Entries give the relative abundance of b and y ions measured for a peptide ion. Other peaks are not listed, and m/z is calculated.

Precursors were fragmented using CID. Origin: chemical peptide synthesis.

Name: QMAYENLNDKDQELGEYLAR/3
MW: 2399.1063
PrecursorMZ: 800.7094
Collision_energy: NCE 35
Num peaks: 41
246.16 3 y2
260.11 2 b2
326.18 2 y5++
331.14 3 b3
359.24 5 y3
411.23 4 y7++
475.75 5 y8++
494.21 3 b4
522.30 21 y4
539.78 3 y9++
597.29 4 y10++
604.27 2 b10++
623.25 3 b5
651.35 16 y5
661.34 19 y11++
708.37 100 y6
718.85 11 y12++
725.82 11 b12++
737.29 9 b6
775.88 25 y13++
790.34 7 b13++
821.45 39 y7
832.42 19 y14++
846.88 4 b14++
850.38 2 b7
875.39 2 b15++
889.44 41 y15++
939.91 5 b16++
950.49 19 y8
953.96 38 y16++
964.42 3 b8
1021.44 4 b17++
1035.49 29 y17++
1071.01 74 y18++
1077.99 2 b18++
1078.55 15 y9
1079.45 10 b9
1113.50 4 b19++
1136.53 3 y19++
1193.58 9 y10
1322.57 1 b11

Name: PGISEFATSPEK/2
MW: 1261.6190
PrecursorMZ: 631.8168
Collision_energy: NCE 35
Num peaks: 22
268.17 17 b3
276.16 4 y2
355.20 12 b4
373.21 36 y3
390.20 2 y7++
454.72 1 y8++
460.24 35 y4
484.24 23 b5
498.24 3 y9++
554.78 3 y10++
561.29 27 y5
583.29 3 y11++
702.35 11 b7
779.39 66 y7
803.39 11 b8
890.43 17 b9
908.44 34 y8
987.48 2 b10
995.47 100 y9
1108.55 21 y10
1116.52 15 b11
1165.57 26 y11

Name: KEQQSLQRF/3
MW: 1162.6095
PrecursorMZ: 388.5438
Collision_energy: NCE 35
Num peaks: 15
166.09 5 y1
258.14 8 b2
282.17 5 y4++
301.15 21 b5++
322.19 5 y2
325.68 5 y5++
357.69 38 b6++
421.72 5 b7++
450.25 100 y3
453.74 15 y7++
499.77 5 b8++
514.26 5 b4
563.33 23 y4
601.29 15 b5
650.36 8 y5

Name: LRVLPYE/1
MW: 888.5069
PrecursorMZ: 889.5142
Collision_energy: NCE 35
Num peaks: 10
270.19 21 b2
311.12 19 y2
369.26 17 b3
408.18 100 y3
482.34 56 b4
521.26 24 y4
579.40 5 b5
620.33 2 y5
742.46 62 b6
776.43 18 y6

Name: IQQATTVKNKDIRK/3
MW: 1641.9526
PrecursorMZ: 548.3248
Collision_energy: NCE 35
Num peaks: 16
242.15 17 b2
370.21 3 b3
387.24 2 y6++
416.30 21 y3
441.25 1 b4
451.28 2 y7++
500.82 3 y8++
531.32 14 y4
542.29 5 b5
601.86 13 y10++
614.34 20 b11++
637.38 51 y11++
701.41 100 y12++
748.93 3 b13++
765.44 11 y13++
773.46 2 y6

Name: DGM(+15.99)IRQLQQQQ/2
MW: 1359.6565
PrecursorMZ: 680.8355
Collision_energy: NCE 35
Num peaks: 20
275.14 10 y2
320.09 8 b3
403.19 19 y3
433.18 2 b4
479.74 3 b8++
531.25 23 y4
543.77 14 b9++
589.28 22 b5
594.81 3 y9++
607.80 62 b10++
623.32 4 y10++
644.34 9 y5
717.33 13 b6
772.39 14 y6
830.42 67 b7
928.50 15 y7
958.48 100 b8
1041.58 4 y8
1086.54 55 b9
1214.59 29 b10

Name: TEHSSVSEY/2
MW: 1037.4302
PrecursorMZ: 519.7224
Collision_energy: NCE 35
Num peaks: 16
182.08 51 y1
231.10 1 b2
311.12 10 y2
368.16 4 b3
398.16 26 y3
404.68 1 y7++
429.19 22 b8++
455.19 3 b4
497.22 20 y4
542.22 3 b5
584.26 4 y5
641.29 51 b6
671.29 3 y6
728.32 42 b7
808.35 2 y7
857.36 100 b8

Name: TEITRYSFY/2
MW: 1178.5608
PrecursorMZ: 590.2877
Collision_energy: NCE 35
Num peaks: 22
182.08 32 y1
231.10 43 b2
301.17 2 b5++
329.15 57 y2
344.18 13 b3
368.18 2 y5++
382.70 3 b6++
416.18 9 y3
418.70 2 y6++
426.22 16 b7++
445.23 7 b4
475.24 16 y7++
499.75 76 b8++
539.76 21 y8++
579.24 24 y4
601.33 33 b5
735.35 28 y5
764.39 23 b6
836.39 52 y6
851.43 68 b7
949.48 87 y7
998.49 100 b8

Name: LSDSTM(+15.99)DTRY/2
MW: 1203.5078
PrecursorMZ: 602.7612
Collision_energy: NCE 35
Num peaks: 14
338.18 25 y2
403.18 12 b4
439.23 62 y3
502.70 62 y8++
504.23 100 b5
512.22 100 b9++
546.22 25 y9++
554.26 50 y4
701.29 25 y5
766.29 25 b7
802.34 38 y6
889.37 38 y7
1004.40 62 y8
1091.43 12 y9

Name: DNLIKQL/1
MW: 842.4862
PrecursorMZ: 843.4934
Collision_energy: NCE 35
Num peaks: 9
260.16 3 y2
343.16 48 b3
388.26 29 y3
456.25 45 b4
501.34 9 y4
584.34 7 b5
614.42 4 y5
712.40 100 b6
728.47 24 y6

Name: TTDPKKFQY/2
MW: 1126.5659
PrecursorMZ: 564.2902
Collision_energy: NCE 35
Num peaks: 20
182.08 2 y1
203.10 7 b2
293.16 6 y4++
310.14 3 y2
318.13 16 b3
405.73 100 y6++
409.72 2 b7++
415.18 2 b4
457.21 4 y3
463.24 23 y7++
473.75 14 b8++
513.77 13 y8++
543.28 6 b5
585.30 7 y4
671.37 5 b6
713.40 4 y5
810.45 79 y6
818.44 7 b7
925.48 12 y7
946.50 2 b8